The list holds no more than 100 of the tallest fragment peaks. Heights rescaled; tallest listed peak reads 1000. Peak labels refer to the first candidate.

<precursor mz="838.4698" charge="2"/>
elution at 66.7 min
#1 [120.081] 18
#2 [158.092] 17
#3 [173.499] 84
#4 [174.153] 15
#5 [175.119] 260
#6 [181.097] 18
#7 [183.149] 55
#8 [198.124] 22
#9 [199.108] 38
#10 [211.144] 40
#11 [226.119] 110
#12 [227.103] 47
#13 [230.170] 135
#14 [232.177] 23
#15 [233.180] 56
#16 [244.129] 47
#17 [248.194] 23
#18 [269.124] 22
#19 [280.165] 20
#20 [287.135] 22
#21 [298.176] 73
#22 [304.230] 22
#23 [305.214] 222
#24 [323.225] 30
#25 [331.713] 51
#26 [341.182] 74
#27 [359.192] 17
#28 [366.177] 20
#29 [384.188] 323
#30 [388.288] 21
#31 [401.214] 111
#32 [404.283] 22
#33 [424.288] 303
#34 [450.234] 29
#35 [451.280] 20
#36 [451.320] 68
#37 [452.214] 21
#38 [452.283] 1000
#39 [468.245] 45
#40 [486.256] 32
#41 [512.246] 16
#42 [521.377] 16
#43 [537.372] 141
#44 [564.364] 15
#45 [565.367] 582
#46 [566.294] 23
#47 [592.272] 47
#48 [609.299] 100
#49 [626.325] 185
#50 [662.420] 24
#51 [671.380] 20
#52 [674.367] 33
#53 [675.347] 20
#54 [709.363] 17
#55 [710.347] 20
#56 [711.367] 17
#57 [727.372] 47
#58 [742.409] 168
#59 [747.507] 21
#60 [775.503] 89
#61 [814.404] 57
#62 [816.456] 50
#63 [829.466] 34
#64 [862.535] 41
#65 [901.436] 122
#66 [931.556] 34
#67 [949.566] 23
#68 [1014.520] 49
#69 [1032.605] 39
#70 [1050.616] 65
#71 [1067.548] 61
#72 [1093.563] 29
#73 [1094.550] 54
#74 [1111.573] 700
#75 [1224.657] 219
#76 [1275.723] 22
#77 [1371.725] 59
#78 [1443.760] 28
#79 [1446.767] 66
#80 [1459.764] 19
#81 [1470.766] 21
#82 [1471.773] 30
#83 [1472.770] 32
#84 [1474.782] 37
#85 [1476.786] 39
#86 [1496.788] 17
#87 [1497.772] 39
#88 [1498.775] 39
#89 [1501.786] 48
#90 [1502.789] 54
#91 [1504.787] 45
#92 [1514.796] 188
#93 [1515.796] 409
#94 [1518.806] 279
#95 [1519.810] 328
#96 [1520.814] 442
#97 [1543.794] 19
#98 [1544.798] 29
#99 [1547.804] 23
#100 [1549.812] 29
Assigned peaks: 175.119 [y1], 401.214 [y3], 626.325 [y5], 727.372 [y6], 814.404 [y7], 901.436 [y8], 1014.520 [y9], 1111.573 [y10], 1224.657 [y11], 452.283 [b1], 565.367 [b2], 662.420 [b3], 775.503 [b4], 862.535 [b5], 949.566 [b6], 1050.616 [b7], 1275.723 [b9], 158.092 [y1-17], 287.135 [y2-17], 384.188 [y3-17], 512.246 [y4-17], 609.299 [y5-17], 709.363 [y6-18], 710.347 [y6-17], 1093.563 [y10-18], 1094.550 [y10-17], 931.556 [b6-18], 1032.605 [b7-18], 424.288 [a1], 537.372 [a2], 747.507 [a4], 829.466 [precursor-18^2+], 181.097 [int(TP-18)], 183.149 [int(LP-28)], 198.124 [int(PQ-28)], 199.108 [int(TP)], 211.144 [int(LP)], 226.119 [int(PQ)], 227.103 [int(PE)], 280.165 [int(PIS-18)], 298.176 [int(PIS)], 452.214 [int(PQPE)], 486.256 [int(PISST)], 120.081 [immonium F], 305.214 [tag ion]
Best match: [TMTpro]-FLPISSTPQPER 99%
Molecular formula: C70[13C]7H123N17[15N]2O22
Share of listed intensity explained: 60%
Backbone bonds with an ion: 9 of 11
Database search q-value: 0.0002
Neutral mass: 1674.925 Da
Residues the ladder does not order: P8-Q9, P10-E11

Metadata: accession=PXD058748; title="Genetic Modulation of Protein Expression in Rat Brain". The sample derives from Rattus norvegicus. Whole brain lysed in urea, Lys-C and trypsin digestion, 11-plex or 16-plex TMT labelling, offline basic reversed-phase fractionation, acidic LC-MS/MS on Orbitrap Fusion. Experimental condition: material: whole brain. Protease for the digest: trypsin. Instrument: Orbitrap Fusion, HCD.